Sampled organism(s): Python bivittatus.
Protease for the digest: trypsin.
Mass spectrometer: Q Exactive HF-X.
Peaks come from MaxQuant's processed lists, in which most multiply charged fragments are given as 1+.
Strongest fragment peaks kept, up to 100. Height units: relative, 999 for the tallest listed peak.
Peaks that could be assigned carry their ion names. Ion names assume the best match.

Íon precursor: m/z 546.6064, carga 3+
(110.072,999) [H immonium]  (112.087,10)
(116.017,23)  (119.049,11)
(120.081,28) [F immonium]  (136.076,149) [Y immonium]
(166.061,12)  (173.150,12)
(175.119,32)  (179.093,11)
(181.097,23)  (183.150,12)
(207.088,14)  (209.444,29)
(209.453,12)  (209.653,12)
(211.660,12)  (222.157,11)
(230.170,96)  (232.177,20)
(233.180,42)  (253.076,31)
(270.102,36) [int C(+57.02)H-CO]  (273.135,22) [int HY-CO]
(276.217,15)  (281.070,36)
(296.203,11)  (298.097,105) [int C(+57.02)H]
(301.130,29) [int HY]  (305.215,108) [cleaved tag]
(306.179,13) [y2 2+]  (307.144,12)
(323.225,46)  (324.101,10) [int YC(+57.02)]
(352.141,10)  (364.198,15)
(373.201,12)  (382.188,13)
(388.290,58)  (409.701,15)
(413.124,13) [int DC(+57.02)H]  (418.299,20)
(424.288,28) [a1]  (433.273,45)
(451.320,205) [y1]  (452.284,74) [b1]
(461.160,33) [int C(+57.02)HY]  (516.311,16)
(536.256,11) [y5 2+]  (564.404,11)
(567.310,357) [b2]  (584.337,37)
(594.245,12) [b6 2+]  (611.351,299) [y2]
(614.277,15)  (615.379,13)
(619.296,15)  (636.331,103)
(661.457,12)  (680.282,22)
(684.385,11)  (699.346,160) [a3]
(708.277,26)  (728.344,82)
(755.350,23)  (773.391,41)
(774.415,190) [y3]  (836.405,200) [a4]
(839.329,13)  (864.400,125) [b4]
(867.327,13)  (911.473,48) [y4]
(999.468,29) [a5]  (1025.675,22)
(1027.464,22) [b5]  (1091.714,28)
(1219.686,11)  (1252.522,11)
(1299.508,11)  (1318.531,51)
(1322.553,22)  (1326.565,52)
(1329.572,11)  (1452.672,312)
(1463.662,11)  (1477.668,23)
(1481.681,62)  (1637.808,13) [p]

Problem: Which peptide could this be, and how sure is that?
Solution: (+304.21)-FDC(+57.02)HYC(+57.02)K(+304.21) (99%)

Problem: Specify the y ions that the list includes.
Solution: y1, y2, y3, y4 and y5.

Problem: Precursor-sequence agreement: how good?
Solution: Calculation gives m/z 546.6068, hence an error of -0.8 ppm.

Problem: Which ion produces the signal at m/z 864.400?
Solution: The signal at m/z 864.400 is annotated b4: the first 4 residues (FDCH), charge 1+.

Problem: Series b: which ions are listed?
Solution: b1, b2, b4, b5 and b6.